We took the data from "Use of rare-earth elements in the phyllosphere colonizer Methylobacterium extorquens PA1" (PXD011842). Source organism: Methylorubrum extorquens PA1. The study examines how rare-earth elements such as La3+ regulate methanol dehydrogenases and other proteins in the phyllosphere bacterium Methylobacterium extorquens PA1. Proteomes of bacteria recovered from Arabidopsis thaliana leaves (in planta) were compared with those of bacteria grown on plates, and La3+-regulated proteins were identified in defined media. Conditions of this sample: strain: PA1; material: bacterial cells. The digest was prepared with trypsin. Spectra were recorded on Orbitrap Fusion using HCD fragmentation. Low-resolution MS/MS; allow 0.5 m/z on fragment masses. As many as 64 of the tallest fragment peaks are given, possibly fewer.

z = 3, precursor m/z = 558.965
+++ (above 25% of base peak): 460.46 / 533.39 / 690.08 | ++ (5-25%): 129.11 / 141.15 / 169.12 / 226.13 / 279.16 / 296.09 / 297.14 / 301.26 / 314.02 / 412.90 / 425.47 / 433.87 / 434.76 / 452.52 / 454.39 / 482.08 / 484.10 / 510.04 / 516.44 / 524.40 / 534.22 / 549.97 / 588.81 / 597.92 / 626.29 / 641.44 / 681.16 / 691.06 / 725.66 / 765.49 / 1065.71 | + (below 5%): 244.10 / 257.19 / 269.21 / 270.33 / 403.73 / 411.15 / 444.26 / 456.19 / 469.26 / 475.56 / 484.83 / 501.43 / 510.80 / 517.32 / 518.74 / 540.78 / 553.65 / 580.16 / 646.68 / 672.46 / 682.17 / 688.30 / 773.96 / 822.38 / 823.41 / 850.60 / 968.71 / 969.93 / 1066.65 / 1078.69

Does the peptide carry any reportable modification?
None.

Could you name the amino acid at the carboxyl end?
Lysine (K).

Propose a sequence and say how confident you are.
1. GAPAPSEPPGAADKKPGK (99%)

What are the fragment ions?
* 129.11 = b_2+
* 226.13 = b_3+
* 301.26 = y_3+
* 460.46 = y_14+++
* 484.10 = y_15+++
* 484.83 = y_10++
* 516.44 = y_16+++
* 533.39 = y_11++
* 597.92 = y_12++
* 641.44 = y_13++
* 672.46 = y_6+
* 681.16 = y_14-H2O++
* 690.08 = y_14++
* 725.66 = y_15++
* 773.96 = y_16++
* 968.71 = y_10+
* 1065.71 = y_11+
* 1066.65 = y_11+ 13C

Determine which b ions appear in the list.
b2 and b3.